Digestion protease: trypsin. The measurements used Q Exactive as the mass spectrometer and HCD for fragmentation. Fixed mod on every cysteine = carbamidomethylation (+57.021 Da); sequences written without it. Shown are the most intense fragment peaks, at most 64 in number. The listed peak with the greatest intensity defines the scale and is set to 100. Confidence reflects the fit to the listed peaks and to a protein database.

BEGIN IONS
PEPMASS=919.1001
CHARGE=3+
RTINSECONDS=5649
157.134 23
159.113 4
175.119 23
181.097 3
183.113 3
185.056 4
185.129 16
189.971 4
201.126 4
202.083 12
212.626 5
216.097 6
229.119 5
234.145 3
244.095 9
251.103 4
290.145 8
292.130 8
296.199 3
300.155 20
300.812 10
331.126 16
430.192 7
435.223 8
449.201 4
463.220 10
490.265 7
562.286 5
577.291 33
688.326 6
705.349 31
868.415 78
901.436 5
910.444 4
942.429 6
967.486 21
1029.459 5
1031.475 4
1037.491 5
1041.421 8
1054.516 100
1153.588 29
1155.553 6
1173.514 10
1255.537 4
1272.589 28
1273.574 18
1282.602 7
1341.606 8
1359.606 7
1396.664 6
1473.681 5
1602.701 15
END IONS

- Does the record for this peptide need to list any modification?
  No reportable modification.

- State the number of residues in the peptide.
  A total of 25 residues.

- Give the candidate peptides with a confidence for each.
  ALDYVQDHSSGVSNEVSVYQSSIDR [very high]

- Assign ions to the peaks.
  1054.516: y_9+
868.415: y_7+
577.291: y_5+
705.349: y_6+
1153.588: y_10+
1272.589: b_12+
175.119: y_1+
157.134: a_2+
967.486: y_8+
300.155: b_3+
331.126: int. SNE
185.129: b_2+
1602.701: b_15+
202.083: int. SN
463.220: b_4+
1173.514: b_11+
244.095: int. QD
1341.606: b_13-H2O+
435.223: a_4+
290.145: y_2+
292.130: int. YQ
430.192: int. VSNE
490.265: y_4+
1359.606: b_13+
216.097: int. QS
942.429: b_8+
688.326: y_6-NH3+
1396.664: y_12+
562.286: b_5+
1037.491: y_9-NH3+
1029.459: b_9+
229.119: int. LD
1473.681: b_14+
1255.537: b_12-NH3+